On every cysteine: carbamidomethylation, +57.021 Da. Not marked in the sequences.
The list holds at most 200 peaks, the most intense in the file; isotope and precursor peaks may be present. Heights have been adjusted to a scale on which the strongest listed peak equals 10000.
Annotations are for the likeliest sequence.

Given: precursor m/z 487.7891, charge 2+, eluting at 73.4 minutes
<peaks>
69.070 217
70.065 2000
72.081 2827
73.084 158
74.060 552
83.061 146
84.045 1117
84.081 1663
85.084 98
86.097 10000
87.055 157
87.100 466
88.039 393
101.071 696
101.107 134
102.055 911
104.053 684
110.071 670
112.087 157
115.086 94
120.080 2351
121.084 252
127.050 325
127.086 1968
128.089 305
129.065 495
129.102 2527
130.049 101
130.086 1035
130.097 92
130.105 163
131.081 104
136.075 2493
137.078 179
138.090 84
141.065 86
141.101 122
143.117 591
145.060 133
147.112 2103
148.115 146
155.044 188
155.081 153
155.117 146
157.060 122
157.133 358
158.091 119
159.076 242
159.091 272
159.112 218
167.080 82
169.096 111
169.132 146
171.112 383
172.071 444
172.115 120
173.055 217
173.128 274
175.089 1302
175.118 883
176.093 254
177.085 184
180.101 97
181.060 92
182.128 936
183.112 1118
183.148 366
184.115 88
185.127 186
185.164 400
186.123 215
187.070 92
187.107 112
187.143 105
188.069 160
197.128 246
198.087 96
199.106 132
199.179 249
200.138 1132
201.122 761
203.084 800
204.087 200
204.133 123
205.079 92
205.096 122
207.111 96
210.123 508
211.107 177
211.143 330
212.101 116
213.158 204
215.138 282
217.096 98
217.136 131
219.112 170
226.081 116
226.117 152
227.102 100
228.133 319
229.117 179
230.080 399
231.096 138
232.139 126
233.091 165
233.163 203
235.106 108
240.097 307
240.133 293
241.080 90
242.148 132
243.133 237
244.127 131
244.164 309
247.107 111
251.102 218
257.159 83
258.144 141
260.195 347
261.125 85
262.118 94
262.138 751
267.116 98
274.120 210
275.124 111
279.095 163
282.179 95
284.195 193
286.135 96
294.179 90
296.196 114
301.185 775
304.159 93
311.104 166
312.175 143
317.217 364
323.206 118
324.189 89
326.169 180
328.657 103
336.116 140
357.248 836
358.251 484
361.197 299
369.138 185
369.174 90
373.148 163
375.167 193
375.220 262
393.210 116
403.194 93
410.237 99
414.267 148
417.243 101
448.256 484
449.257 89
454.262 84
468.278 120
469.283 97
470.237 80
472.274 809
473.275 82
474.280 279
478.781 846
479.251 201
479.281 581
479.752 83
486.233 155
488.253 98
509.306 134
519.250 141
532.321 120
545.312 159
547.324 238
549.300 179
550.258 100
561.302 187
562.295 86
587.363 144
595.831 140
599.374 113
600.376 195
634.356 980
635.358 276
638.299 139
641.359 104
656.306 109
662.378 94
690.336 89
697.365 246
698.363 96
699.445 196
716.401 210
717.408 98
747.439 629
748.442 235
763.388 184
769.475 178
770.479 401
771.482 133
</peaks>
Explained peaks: 147.11 -> y1 +K; 260.20 -> y2 +I; 317.22 -> y3 +G; 448.26 -> y4 +M; 547.32 -> y5 +V; 634.36 -> y6 +S; 747.44 -> y7 +I; 228.13 -> b2 +QV; 129.10 -> y1-18; 130.09 -> y1-17; 210.12 -> b2-18; 211.11 -> b2-17; 323.21 -> b3-18; 324.19 -> b3-17; 410.24 -> b4-18; 509.31 -> b5-18; 697.37 -> b7-18; 101.07 -> a1; 200.14 -> a2; 478.78 -> parent-18^2+; 375.17 -> internal-SVMG; 72.08 -> imm. V; 84.05 -> imm. Q-17; 84.08 -> imm. K-17; 86.10 -> imm. L/I; 101.11 -> imm. K; 104.05 -> imm. M; 73.08 -> imm. V iso1; 85.08 -> imm. K-17 iso1; 87.10 -> imm. L/I iso1; 148.12 -> y1 iso1; 449.26 -> y4 iso1; 479.28 -> parent-18^2+ iso1; 635.36 -> y6 iso1; 698.36 -> b7-18 iso1; 748.44 -> y7 iso1
Top candidate: QVISVMGIK (prob. 99%)
Modified residues: none | Chemical formula: C43H79N11O12S | Theoretical neutral mass: 973.5630 Da | Intensity explained: 41% | Backbone bonds with an ion: 7 of 8 | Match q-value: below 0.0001 | Order not fixed by the main ion series: Q1-V2

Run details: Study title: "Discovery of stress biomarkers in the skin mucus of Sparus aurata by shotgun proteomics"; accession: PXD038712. The material is from Sparus aurata. Experimental condition: material: skin mucus; treatment: hypoxia. The digest was prepared with trypsin. Measured on Q Exactive.